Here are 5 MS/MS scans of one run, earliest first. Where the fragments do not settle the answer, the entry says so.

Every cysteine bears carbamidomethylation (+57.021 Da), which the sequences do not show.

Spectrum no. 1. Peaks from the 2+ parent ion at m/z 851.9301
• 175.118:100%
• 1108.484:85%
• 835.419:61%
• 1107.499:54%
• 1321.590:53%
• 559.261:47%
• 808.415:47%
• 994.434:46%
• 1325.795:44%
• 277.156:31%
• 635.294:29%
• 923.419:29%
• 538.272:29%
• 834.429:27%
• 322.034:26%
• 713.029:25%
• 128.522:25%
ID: no confident match

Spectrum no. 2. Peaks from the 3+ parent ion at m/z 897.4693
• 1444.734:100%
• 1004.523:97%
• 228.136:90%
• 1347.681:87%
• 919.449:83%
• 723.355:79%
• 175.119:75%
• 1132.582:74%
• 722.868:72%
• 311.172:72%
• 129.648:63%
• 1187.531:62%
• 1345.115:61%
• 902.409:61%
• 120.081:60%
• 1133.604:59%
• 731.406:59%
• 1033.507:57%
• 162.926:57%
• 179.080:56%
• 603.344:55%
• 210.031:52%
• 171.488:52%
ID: LNTAPDGHLILTPSQQCLQDSLIR
Est. probability: 90%
Other candidates: none found
Molecular formula: C115H192N34O38S
Mass error: +0.1 ppm
Intensity explained: 55%
Labelled peaks: y1+ (175.119), b2+ (228.136), b3-H2O+ (311.172), y5+ (603.344), y12++ (722.868), y6+ (731.406), b9+ (919.449), y8+ (1004.523), y9+ (1132.582), y11+ (1347.681), y12+ (1444.734)

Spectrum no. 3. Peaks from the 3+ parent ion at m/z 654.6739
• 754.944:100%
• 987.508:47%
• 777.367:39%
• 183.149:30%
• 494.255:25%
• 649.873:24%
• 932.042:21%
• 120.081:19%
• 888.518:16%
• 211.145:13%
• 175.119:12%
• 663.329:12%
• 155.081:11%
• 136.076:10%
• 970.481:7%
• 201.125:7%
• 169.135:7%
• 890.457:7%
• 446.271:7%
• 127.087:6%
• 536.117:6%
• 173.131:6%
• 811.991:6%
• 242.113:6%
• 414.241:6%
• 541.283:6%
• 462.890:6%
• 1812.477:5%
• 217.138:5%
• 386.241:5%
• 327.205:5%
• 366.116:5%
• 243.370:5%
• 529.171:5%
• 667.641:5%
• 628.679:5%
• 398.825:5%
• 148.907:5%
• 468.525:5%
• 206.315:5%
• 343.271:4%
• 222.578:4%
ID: LSNVVEFSVPLNGCGTIR
Est. probability: 90%
Other candidates: none found
Molecular formula: C85H140N24O27S
Mass error: -2.1 ppm
Intensity explained: 37%
Labelled peaks: imm. F (120.081), a2+ (173.131), y1+ (175.119), b2+ (201.125), a4+ (386.241), b4+ (414.241), y4+ (446.271), y9++ (494.255), y6+ (663.329), y7+ (777.367), y8+ (890.457), y9-NH3+ (970.481), y9+ (987.508)

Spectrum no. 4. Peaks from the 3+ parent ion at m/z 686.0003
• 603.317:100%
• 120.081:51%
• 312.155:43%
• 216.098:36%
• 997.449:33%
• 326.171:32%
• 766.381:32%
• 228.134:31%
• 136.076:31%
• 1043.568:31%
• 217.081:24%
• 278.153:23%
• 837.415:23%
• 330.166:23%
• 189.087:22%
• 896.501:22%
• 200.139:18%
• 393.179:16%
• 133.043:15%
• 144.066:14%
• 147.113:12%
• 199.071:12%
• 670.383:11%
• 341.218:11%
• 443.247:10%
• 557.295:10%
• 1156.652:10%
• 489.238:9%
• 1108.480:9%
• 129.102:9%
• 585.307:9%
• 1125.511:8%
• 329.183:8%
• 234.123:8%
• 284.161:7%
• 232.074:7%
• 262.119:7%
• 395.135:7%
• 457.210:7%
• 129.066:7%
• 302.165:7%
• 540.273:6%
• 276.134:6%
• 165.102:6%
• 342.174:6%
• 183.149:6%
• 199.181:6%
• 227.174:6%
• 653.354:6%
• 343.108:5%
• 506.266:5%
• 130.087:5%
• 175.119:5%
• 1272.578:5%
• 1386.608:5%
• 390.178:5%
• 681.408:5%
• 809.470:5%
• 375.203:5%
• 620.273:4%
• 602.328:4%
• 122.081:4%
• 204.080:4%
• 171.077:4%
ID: DTILNINFQCAYPLDMK
Est. probability: 99%
Other candidates: none found
Molecular formula: C91H142N22O28S2
Mass error: -0.7 ppm
Intensity explained: 79%
Labelled peaks: imm. F (120.081), y1-H2O+ (129.102), y1-NH3+ (130.087), imm. C(cam) (133.043), imm. Y (136.076), y1+ (147.113), a2+ (189.087), b2-H2O+ (199.071), IL-CO internal (199.181), LN-CO internal (200.139), CA-CO internal (204.080), b2+ (217.081), IL internal (227.174), LN internal (228.134), CA internal (232.074), NF-CO internal (234.123), NF internal (262.119), FQ internal (276.134), y2+ (278.153), y5++ (302.165), b3-H2O+ (312.155), PLD internal (326.171), b3+ (330.166), ILN internal (341.218), NIN internal (342.174), INF internal (375.203), NFQ internal (390.178), y3+ (393.179), b4+ (443.247), PLDM internal (457.210), y4-NH3+ (489.238), y4+ (506.266), b5-NH3+ (540.273), b5+ (557.295), y5-H2O+ (585.307), y5+ (603.317), b6-NH3+ (653.354), b6+ (670.383), y6+ (766.381), y7+ (837.415), y8+ (997.449), y9-NH3+ (1108.480), y9+ (1125.511), y10+ (1272.578), y11+ (1386.608)

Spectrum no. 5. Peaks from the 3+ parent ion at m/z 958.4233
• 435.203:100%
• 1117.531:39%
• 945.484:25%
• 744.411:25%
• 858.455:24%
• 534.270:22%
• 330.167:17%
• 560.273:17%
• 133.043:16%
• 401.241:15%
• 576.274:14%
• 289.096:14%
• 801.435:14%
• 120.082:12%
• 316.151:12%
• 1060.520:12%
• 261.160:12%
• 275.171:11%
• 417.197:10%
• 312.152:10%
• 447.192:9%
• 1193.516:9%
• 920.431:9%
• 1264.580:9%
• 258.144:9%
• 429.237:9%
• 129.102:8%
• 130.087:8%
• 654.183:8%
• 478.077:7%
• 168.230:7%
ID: ITDVM(+15.99)ICAGASGVSSCMGDSGGPLVCQK
Est. probability: 70%
Other candidates: ITDVMICAGASGVSSCM(+15.99)GDSGGPLVCQK - 20%
The doubt is over which residue is modified.
Labelled peaks, taking the likeliest candidate: y1-H2O+ (129.102), y1-NH3+ (130.087), imm. C(cam) (133.043), y2-NH3+ (258.144), y2+ (275.171), CQ internal (289.096), b3-H2O+ (312.152), TDV internal (316.151), b3+ (330.167), a4+ (401.241), y3-H2O+ (417.197), b4+ (429.237), y3+ (435.203), y4+ (534.270), b5+ (576.274), y6+ (744.411), y7+ (801.435), y8+ (858.455), b8+ (920.431), y9+ (945.484), y10+ (1060.520), y11+ (1117.531)

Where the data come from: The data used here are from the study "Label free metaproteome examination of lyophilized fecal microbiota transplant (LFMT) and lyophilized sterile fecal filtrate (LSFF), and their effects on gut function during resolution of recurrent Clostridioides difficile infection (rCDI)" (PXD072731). The sample material stems from Homo sapiens. Metaproteomics of stool from recurrent Clostridioides difficile infection patients treated with lyophilized fecal microbiota transplant (LFMT) or lyophilized sterile fecal filtrate (LSFF), at baseline and 24 weeks after treatment. The investigational products themselves were also compared, split into soluble and insoluble fractions. The runs here appear to be the investigational product fractions. Products resuspended in water, centrifuged into soluble and insoluble fractions; SDS boiling, bead-beating, FASP trypsin/LysC digestion, C18 cleanup; label-free DDA on Vanquish Neo nanoLC with EASY-Spray C18 column and Orbitrap Exploris 480. The proteins underwent trypsin digestion. MS2 spectra: HCD, acquired on Orbitrap Exploris 480.